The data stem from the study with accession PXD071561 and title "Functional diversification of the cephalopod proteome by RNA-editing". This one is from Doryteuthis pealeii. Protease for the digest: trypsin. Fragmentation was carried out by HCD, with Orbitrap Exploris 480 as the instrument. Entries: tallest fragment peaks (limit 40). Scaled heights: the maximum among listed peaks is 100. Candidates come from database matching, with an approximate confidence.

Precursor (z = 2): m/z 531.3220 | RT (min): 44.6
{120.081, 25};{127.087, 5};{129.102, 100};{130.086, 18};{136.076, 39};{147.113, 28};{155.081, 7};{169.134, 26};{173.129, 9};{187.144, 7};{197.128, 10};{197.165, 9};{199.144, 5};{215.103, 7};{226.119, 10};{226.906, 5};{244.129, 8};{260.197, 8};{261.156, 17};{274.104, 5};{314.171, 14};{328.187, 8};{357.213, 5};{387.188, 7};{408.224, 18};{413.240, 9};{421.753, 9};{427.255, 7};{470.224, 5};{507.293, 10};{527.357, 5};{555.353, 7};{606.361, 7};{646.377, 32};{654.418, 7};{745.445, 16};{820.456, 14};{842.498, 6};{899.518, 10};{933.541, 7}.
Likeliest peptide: KLDVVVFNK
Confidence: 0.99
PTMs: none; Molecular formula: C50H84N12O13; Calculated mass: 1060.6281 Da; Precursor mass error: +1.3 ppm; Matched intensity: 57%; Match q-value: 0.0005; Observed mass: 1060.629 Da; Residues the ladder does not order: none
Labelled peaks: y1+ (147.113), y2+ (261.156), y3+ (408.224), y4+ (507.293), y5+ (606.361), y7+ (820.456), y8+ (933.541), b3+ (357.213), b5+ (555.353), b6+ (654.418), y1-H2O+ (129.102), y1-NH3+ (130.086), y2-NH3+ (244.129), a5+ (527.357), internal-DVV (314.171), internal-LDV (328.187), internal-DVVV (413.240), internal-LDVV (427.255), imm. F (120.081)
Probably co-isolated: YGPVSGEIIK (2+, m/z 531.80): y2+ (260.197), y6+ (646.377), y7+ (745.445), y8+ (842.498), y9+ (899.518)